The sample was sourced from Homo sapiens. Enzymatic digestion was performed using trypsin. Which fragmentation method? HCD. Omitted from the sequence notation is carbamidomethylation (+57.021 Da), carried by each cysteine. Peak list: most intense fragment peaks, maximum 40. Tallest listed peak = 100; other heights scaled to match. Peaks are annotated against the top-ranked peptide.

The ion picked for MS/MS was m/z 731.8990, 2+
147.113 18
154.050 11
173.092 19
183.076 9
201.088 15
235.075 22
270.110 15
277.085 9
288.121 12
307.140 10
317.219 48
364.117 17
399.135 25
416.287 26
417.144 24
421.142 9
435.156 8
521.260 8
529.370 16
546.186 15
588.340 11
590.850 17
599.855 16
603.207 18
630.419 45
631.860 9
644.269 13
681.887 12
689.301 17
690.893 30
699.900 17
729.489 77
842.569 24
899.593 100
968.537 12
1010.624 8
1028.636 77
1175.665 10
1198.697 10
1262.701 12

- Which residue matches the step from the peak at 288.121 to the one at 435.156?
  The two peaks differ by 147.035; this matches methionine (M) with oxidation, residue mass 147.035.

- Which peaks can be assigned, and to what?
  147.11 [y1+] | 173.09 [a2+] | 183.08 [b2-H2O+] | 201.09 [b2+] | 235.08 [int(SM[+15.9949])] | 270.11 [b3-H2O+] | 277.09 [int(M[+15.9949]E)] | 288.12 [b3+] | 317.22 [y3+] | 364.12 [int(SM[+15.9949]E)] | 416.29 [y4+] | 417.14 [b4-H2O+] | 421.14 [int(SM[+15.9949]EG)] | 435.16 [b4+] | 529.37 [y5+] | 546.19 [b5-H2O+] | 588.34 [y11++] | 599.86 [y12-CH4SO++] | 603.21 [b6-H2O+] | 630.42 [y6+] | 631.86 [y12++] | 699.90 [precursor-CH4SO++] | 729.49 [y7+] | 842.57 [y8+] | 899.59 [y9+] | 1010.62 [y10-H2O+] | 1028.64 [y10+] | 1175.67 [y11+] | 1262.70 [y12+]

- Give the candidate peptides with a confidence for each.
  - EASM[+15.9949]EGIVTIVGLK (prob. 90%)

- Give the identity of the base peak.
  The peak at m/z 899.593 is assigned to y9+, which represents the last 9 residues (GIVTIVGLK), charge 1+.

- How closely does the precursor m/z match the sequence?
  Error +5.9 ppm vs. calculated m/z 731.8947.

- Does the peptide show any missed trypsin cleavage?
  No site was missed.